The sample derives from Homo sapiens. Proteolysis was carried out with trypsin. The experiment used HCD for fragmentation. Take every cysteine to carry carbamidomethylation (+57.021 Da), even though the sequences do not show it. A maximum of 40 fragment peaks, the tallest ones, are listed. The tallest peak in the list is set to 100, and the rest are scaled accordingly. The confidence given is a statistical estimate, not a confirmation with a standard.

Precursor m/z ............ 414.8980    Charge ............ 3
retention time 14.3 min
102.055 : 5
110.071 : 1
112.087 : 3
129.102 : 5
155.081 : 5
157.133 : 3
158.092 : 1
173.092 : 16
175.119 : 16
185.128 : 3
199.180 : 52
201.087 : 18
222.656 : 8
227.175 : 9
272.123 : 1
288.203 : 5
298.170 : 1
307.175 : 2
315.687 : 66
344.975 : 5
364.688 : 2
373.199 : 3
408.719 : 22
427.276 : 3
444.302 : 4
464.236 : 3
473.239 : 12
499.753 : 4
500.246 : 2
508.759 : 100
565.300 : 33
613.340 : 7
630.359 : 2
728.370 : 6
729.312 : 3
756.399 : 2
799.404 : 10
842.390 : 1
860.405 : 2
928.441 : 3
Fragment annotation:
- 175.119: y1 +R
- 288.203: y2 +L
- 444.302: y3 +R
- 222.656: y3++
- 315.687: y5++ +GE
- 373.199: y6++ +D
- 408.719: y7++ +A
- 473.239: y8++ +E
- 508.759: y9++ +A
- 565.300: y10++ +I
- 227.175: b2 +II
- 158.092: y1-NH3
- 427.276: y3-NH3
- 613.340: y5-NH3
- 307.175: y5-NH3++
- 728.370: y6-NH3
- 364.688: y6-NH3++
- 799.404: y7-NH3
- 928.441: y8-NH3
- 464.236: y8-H2O++
- 499.753: y9-H2O++
- 500.246: y9-NH3++
- 199.180: a2
- 157.133: int(IA-CO)
- 173.092: int(AE-CO)
- 185.128: int(IA)
- 201.087: int(AE)
- 272.123: int(AEA)
- 102.055: imm. E
- 112.087: imm. R-NH3
Top hit: IIAEADGERLR, probability 99%
Mods: none; Molecular formula: C52H91N17O18; Theoretical neutral mass: 1241.6728 Da; Explained intensity: 94%; Cleavages seen: 9 of 10; Organism: Homo sapiens; Observed mass: 1241.672 Da; Residues whose order the peaks leave open: G7-E8